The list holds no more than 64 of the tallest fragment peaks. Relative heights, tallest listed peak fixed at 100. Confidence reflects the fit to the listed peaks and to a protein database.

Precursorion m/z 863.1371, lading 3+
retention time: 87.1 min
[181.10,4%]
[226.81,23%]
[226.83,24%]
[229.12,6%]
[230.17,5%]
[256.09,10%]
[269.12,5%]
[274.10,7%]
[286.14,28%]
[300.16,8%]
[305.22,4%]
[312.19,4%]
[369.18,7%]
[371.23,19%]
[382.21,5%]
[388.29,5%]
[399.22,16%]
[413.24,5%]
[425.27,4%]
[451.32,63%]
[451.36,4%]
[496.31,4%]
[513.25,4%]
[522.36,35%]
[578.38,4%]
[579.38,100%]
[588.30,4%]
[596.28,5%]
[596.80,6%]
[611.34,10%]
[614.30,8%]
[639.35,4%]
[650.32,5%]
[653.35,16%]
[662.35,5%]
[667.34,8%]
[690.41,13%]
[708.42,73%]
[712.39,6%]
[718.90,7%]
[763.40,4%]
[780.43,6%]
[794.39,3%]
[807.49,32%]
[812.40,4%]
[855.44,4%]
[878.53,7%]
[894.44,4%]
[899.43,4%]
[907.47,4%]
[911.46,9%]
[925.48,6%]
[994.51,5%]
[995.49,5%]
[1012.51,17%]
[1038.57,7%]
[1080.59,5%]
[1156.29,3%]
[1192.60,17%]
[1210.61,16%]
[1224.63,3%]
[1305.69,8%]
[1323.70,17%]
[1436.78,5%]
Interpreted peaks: 229.12 [int. DL]; 256.09 [int. ADS-H2O]; 269.12 [int. PGN]; 274.10 [int. ADS]; 286.14 [b3]; 300.16 [int. TPT]; 305.22 [tag ion]; 312.19 [int. PTI]; 371.23 [a4]; 382.21 [int. LPGN]; 399.22 [b4]; 413.24 [int. TPTI]; 425.27 [int. PTIL]; 451.32 [y1]; 496.31 [int. PTILA]; 513.25 [int. PGNLM]; 522.36 [y2]; 579.38 [y3]; 611.34 [int. PTILAD]; 614.30 [int. PGNLMT]; 650.32 [b7-NH3]; 667.34 [b7]; 690.41 [y4-H2O]; 708.42 [y4]; 763.40 [b8-NH3]; 780.43 [b8]; 807.49 [y5]; 878.53 [y6]; 894.44 [b9-NH3]; 911.46 [b9]; 994.51 [b10-H2O]; 995.49 [b10-NH3]; 1012.51 [b10]; 1080.59 [y8]; 1192.60 [b12-H2O]; 1210.61 [b12]; 1305.69 [b13-H2O]; 1323.70 [b13]; 1436.78 [b14]
Call: LGDLPGNLMTPTILADSAVEGAK(tmtpro)
Conf.: 0.99
Molecular formula: C107[13C]7H192N26[15N]2O37S; Share of listed intensity explained: 78%; Cleavages seen: 16 of 22; Observed mass: 2586.389 Da

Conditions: Protein cleavage by trypsin. Acquisition instrument: Orbitrap Fusion Lumos.